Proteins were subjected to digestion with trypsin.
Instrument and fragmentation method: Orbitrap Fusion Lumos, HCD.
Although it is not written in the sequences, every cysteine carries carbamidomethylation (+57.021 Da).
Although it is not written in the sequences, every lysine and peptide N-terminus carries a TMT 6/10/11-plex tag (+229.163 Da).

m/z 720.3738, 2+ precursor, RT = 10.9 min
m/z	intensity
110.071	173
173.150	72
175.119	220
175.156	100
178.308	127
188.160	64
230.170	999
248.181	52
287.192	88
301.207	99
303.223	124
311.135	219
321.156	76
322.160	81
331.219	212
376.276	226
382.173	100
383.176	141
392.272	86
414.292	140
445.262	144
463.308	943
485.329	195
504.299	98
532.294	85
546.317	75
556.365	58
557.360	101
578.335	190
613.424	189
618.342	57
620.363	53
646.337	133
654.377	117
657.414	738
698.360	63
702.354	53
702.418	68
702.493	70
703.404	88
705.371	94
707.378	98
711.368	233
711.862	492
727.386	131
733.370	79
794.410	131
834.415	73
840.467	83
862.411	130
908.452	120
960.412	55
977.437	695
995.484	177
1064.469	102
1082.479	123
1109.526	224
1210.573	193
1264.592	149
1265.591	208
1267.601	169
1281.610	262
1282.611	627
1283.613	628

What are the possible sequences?
1. TNSNSEDSK | 99%

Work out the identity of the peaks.
y(1) at 376.276, y(2) at 463.308, y(3) at 578.335, y(4) at 707.378, y(5) at 794.410, y(6) at 908.452, y(7) at 995.484, y(8) at 1109.526, b(1) at 331.219, b(2) at 445.262, b(3) at 532.294, b(4) at 646.337, b(5) at 733.370, b(6) at 862.411, b(7) at 977.437, b(8) at 1064.469, b(7)-NH3 at 960.412, a(1) at 303.223, a(3) at 504.299, a(4) at 618.342, a(5) at 705.371, a(6) at 834.415, parent-H2O++ at 711.368, parent-NH3++ at 711.862, tag ion at 230.170

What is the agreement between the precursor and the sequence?
The calculated m/z comes out at 720.3725, for an error of +1.7 ppm.

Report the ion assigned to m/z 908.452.
The peak at m/z 908.452 is the ion y(6), which here means the last 6 residues (NSEDSK), charge 1+.